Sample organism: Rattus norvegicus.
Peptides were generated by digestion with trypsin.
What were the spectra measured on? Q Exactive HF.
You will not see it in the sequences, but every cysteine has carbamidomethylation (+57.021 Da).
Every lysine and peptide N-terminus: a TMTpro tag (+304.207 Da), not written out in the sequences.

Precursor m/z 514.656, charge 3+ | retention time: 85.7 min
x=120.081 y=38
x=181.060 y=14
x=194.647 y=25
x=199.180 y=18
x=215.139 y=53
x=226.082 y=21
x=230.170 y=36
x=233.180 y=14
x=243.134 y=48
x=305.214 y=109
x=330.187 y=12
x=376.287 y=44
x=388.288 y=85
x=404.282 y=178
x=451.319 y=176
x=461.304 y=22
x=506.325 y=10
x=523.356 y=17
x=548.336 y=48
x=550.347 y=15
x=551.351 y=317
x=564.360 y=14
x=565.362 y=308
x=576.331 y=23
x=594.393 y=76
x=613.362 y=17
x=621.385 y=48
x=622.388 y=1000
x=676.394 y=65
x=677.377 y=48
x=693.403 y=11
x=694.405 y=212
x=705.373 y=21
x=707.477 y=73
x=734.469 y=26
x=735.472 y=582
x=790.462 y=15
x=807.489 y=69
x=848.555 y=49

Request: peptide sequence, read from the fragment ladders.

Precursor m/z = 514.656, charge = 3+, neutral mass = 1540.946 Da.

y ladder as read from the C-terminus, with water plus a proton (19.018) as the base:
y1 451.319: +432.301 = K(+304.21)
y2 565.362: +114.043 = N
y3 694.405: +129.043 = E
y4 807.489: +113.084 = L/I
Spacing between the final y ion and MH+: 734.46 = a gap, not read here

The b series is read from the N-terminus and starts from a proton (1.007):
b1 404.282: +403.275 = V with the terminal +304.21
b2 551.351: +147.069 = F
b3 622.388: +71.037 = A
b4 735.472: +113.084 = L/I
b5 848.555: +113.083 = L/I
MH+ minus water minus the last b ion: 675.39 = a gap, not read here

Result: VFAILENK, 1540.947 Da (calculated). The mass differences alone cannot distinguish L from I.

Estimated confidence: very strong
Matched peaks: 451.32 = y1; 565.36 = y2; 694.41 = y3; 807.49 = y4; 404.28 = b1; 551.35 = b2; 622.39 = b3; 735.47 = b4; 848.56 = b5; 548.34 = y2-NH3; 676.39 = y3-H2O; 677.38 = y3-NH3; 790.46 = y4-NH3; 376.29 = a1; 523.36 = a2; 594.39 = a3; 707.48 = a4; 215.14 = int LE-CO; 243.13 = int LE; 120.08 = imm F; 305.21 = cleaved tag